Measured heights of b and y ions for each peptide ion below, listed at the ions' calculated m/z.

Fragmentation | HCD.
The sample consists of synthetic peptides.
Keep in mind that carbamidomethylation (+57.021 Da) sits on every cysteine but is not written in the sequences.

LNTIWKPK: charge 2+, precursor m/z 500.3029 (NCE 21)
1. 147.113=0.050 y_1
2. 228.134=0.660 b_2
3. 244.166=0.320 y_2
4. 329.182=0.370 b_3
5. 372.261=0.150 y_3
6. 386.739=0.130 y_6++
7. 442.266=0.110 b_4
8. 443.761=0.420 y_7++
9. 558.340=0.670 y_4
10. 628.345=0.080 b_5
11. 671.424=0.370 y_5
12. 756.440=0.040 b_6
13. 772.472=1.000 y_6
14. 886.515=0.160 y_7

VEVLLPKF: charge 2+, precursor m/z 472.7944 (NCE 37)
1. 166.086=0.050 y_1
2. 229.118=0.730 b_2
3. 294.181=0.260 y_2
4. 328.187=0.100 b_3
5. 391.234=1.000 y_3
6. 441.271=0.020 b_4
7. 504.318=0.160 y_4
8. 617.402=0.060 y_5
9. 716.471=0.060 y_6
10. 845.513=0.040 y_7

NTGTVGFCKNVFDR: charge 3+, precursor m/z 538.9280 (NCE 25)
1. 175.119=0.050 y_1
2. 216.098=0.170 b_2
3. 374.167=0.010 b_4
4. 389.714=0.020 y_6++
5. 437.214=0.100 y_3
6. 469.729=0.040 y_7++
7. 536.283=0.040 y_4
8. 543.263=0.030 y_8++
9. 571.774=0.320 y_9++
10. 621.308=0.180 y_10++
11. 650.326=0.080 y_5
12. 671.832=0.140 y_11++
13. 700.343=1.000 y_12++
14. 750.867=0.140 y_13++
15. 778.421=0.030 y_6
16. 938.451=0.020 y_7
17. 1142.541=0.020 y_9

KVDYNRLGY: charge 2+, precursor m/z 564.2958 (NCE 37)
1. 182.081=0.070 y_1
2. 228.171=0.040 b_2
3. 239.103=0.020 y_2
4. 343.198=0.030 b_3
5. 388.706=0.020 b_6++
6. 508.288=0.040 y_4
7. 620.304=0.010 b_5
8. 622.331=0.170 y_5
9. 785.394=0.590 y_6
10. 900.421=1.000 y_7
11. 999.489=0.610 y_8

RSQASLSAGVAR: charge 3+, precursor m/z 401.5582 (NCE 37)
1. 175.119=0.390 y_1
2. 186.603=0.060 b_3++
3. 222.122=0.020 b_4++
4. 244.140=0.090 b_2
5. 246.156=0.130 y_2
6. 265.638=0.040 b_5++
7. 345.224=0.080 y_3
8. 372.199=0.340 b_3
9. 402.246=1.000 y_4
10. 416.238=0.040 y_9++
11. 443.236=0.330 b_4
12. 473.283=0.380 y_5
13. 530.268=0.520 b_5
14. 560.315=0.580 y_6
15. 643.352=0.120 b_6
16. 673.399=0.070 y_7
17. 730.384=0.040 b_7
18. 760.431=0.010 y_8

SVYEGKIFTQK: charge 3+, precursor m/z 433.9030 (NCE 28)
1. 147.113=0.130 y_1
2. 187.108=0.240 b_2
3. 275.171=0.050 y_2
4. 376.219=0.110 y_3
5. 382.737=0.020 y_6++
6. 411.248=0.210 y_7++
7. 475.769=0.190 y_8++
8. 523.287=0.210 y_4
9. 557.301=1.000 y_9++
10. 606.835=0.040 y_10++
11. 636.372=0.220 y_5
12. 764.466=0.040 y_6
13. 821.488=0.470 y_7
14. 950.531=0.130 y_8

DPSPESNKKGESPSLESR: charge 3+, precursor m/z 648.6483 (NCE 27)
1. 213.087=0.149 b_2
2. 262.151=0.106 y_2
3. 300.119=0.234 b_3
4. 344.685=0.043 y_6++
5. 492.243=0.043 b_9++
6. 545.280=0.021 y_10++
7. 585.275=0.043 b_11++
8. 628.791=0.043 b_12++
9. 688.362=0.106 y_6
10. 709.865=0.064 y_13++
11. 774.387=0.064 y_14++
12. 775.394=0.106 y_7
13. 822.913=1.000 y_15++
14. 841.897=0.064 b_16++
15. 866.429=0.319 y_16++
16. 961.458=0.085 y_9

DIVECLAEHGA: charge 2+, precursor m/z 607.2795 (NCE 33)
1. 147.076=0.130 y_2
2. 229.118=1.000 b_2
3. 284.135=0.520 y_3
4. 328.187=0.160 b_3
5. 379.169=0.050 y_7++
6. 413.178=0.160 y_4
7. 443.690=0.020 y_8++
8. 457.229=0.030 b_4
9. 484.215=0.230 y_5
10. 493.224=0.010 y_9++
11. 597.299=0.140 y_6
12. 617.260=0.010 b_5
13. 757.330=0.260 y_7
14. 886.372=0.260 y_8
15. 985.441=0.180 y_9

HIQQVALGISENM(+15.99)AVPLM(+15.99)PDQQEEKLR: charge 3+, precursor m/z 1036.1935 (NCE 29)
1. 175.119=0.127 y_1
2. 251.150=0.381 b_2
3. 288.203=0.048 y_2
4. 379.209=0.079 b_3
5. 416.298=0.095 y_3
6. 424.243=0.032 b_8++
7. 480.785=0.079 b_9++
8. 507.267=0.159 b_4
9. 524.301=0.016 b_10++
10. 545.341=0.079 y_4
11. 571.794=0.175 y_9++
12. 606.336=0.333 b_5
13. 645.311=0.143 y_10++
14. 645.844=0.127 b_12++
15. 674.383=0.032 y_5
16. 677.373=0.349 b_6
17. 701.853=0.048 y_11++
18. 719.361=0.825 b_13++
19. 750.380=0.730 y_12++
20. 754.880=0.079 b_14++
21. 790.457=0.460 b_7
22. 799.914=0.063 y_13++
23. 802.442=0.032 y_6
24. 847.478=0.270 b_8
25. 930.500=0.254 y_7
26. 960.562=0.587 b_9
27. 1047.595=0.079 b_10
28. 1130.551=0.032 y_19++
29. 1142.580=0.825 y_9
30. 1176.637=0.111 b_11
31. 1251.122=0.048 y_22++
32. 1281.620=0.032 b_23++
33. 1289.615=0.095 y_10
34. 1290.680=0.143 b_12
35. 1402.699=0.048 y_11
36. 1499.752=1.000 y_12
37. 1508.753=0.095 b_14
38. 1598.821=0.048 y_13
39. 1607.821=0.190 b_15

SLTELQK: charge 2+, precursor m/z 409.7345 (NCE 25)
1. 147.113=0.040 y_1
2. 201.123=0.230 b_2
3. 275.171=0.040 y_2
4. 302.171=0.020 b_3
5. 309.676=0.030 y_5++
6. 366.219=0.030 y_6++
7. 388.255=0.110 y_3
8. 517.298=0.090 y_4
9. 618.346=1.000 y_5
10. 731.430=0.020 y_6

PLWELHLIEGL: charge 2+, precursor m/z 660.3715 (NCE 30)
1. 132.102=0.364 y_1
2. 189.123=0.420 y_2
3. 211.144=0.909 b_2
4. 318.166=0.227 y_3
5. 388.708=0.886 b_6++
6. 397.223=0.148 b_3
7. 431.250=0.239 y_4
8. 445.250=1.000 b_7++
9. 501.792=0.239 b_8++
10. 526.266=0.307 b_4
11. 544.334=0.023 y_5
12. 566.313=0.466 b_9++
13. 594.824=0.239 b_10++
14. 639.350=0.216 b_5
15. 681.393=0.182 y_6
16. 776.409=0.625 b_6
17. 794.477=0.159 y_7
18. 889.493=0.659 b_7
19. 923.520=0.148 y_8
20. 1002.577=0.330 b_8
21. 1109.599=0.716 y_9
22. 1131.620=0.159 b_9
23. 1188.641=0.091 b_10
24. 1222.683=0.193 y_10

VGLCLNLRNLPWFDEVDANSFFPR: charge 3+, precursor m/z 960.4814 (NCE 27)
1. 157.097=0.030 b_2
2. 175.119=0.050 y_1
3. 270.181=0.060 b_3
4. 272.172=0.330 y_2
5. 419.240=0.190 y_3
6. 430.212=0.080 b_4
7. 463.766=0.010 b_8++
8. 520.787=0.160 b_9++
9. 543.296=0.040 b_5
10. 566.309=0.100 y_4
11. 577.329=0.200 b_10++
12. 625.856=0.130 b_11++
13. 653.341=0.170 y_5
14. 657.339=0.040 b_6
15. 718.895=0.140 b_12++
16. 767.383=0.240 y_6
17. 770.423=0.050 b_7
18. 792.429=0.100 b_13++
19. 838.421=0.450 y_7
20. 849.943=0.070 b_14++
21. 863.897=0.290 y_14++
22. 914.464=0.110 b_15++
23. 920.439=0.020 y_15++
24. 926.524=0.070 b_8
25. 953.448=0.940 y_8
26. 963.998=0.030 b_16++
27. 1021.512=0.020 b_17++
28. 1040.567=0.170 b_9
29. 1052.516=0.390 y_9
30. 1055.511=0.110 y_17++
31. 1057.030=0.030 b_18++
32. 1112.053=0.060 y_18++
33. 1153.651=1.000 b_10
34. 1157.568=0.030 b_20++
35. 1169.074=0.170 y_19++
36. 1181.559=0.240 y_10
37. 1225.616=0.130 y_20++
38. 1296.585=0.460 y_11
39. 1305.632=0.180 y_21++
40. 1362.174=0.020 y_22++
41. 1390.684=0.040 y_23++
42. 1436.783=0.100 b_12
43. 1443.654=0.290 y_12
44. 1583.852=0.030 b_13
45. 1629.733=0.070 y_13
46. 1698.878=0.020 b_14
47. 1726.786=0.140 y_14
48. 1827.921=0.020 b_15

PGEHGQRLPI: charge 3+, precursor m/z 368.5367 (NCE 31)
1. 132.102=0.050 y_1
2. 155.081=0.060 b_2
3. 211.095=0.380 b_4++
4. 229.155=0.620 y_2
5. 239.606=0.050 b_5++
6. 284.124=0.080 b_3
7. 342.239=0.030 y_3
8. 381.686=1.000 b_7++
9. 410.743=0.640 y_7++
10. 421.183=0.050 b_4
11. 438.228=0.460 b_8++
12. 475.264=0.050 y_8++
13. 486.754=0.070 b_9++
14. 498.340=0.110 y_4
15. 503.775=0.490 y_9++
16. 606.263=0.010 b_6
17. 626.398=0.150 y_5
18. 683.420=0.670 y_6
19. 762.364=0.030 b_7
20. 820.479=0.060 y_7

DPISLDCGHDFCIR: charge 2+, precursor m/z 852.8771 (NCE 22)
1. 175.119=0.040 y_1
2. 213.087=0.030 b_2
3. 326.171=0.060 b_3
4. 413.203=0.060 b_4
5. 448.234=0.030 y_3
6. 526.287=0.030 b_5
7. 532.724=0.030 y_8++
8. 590.237=0.020 y_9++
9. 595.302=0.090 y_4
10. 641.314=0.090 b_6
11. 646.779=0.050 y_10++
12. 690.295=0.300 y_11++
13. 710.329=0.070 y_5
14. 746.837=0.130 y_12++
15. 795.364=1.000 y_13++
16. 801.345=0.020 b_7
17. 847.388=0.040 y_6
18. 858.366=0.020 b_8
19. 904.409=0.070 y_7
20. 995.425=0.040 b_9
21. 1064.440=0.140 y_8
22. 1110.452=0.060 b_10
23. 1179.467=0.140 y_9
24. 1257.521=0.020 b_11
25. 1292.551=0.070 y_10
26. 1379.583=0.160 y_11
27. 1530.635=0.040 b_13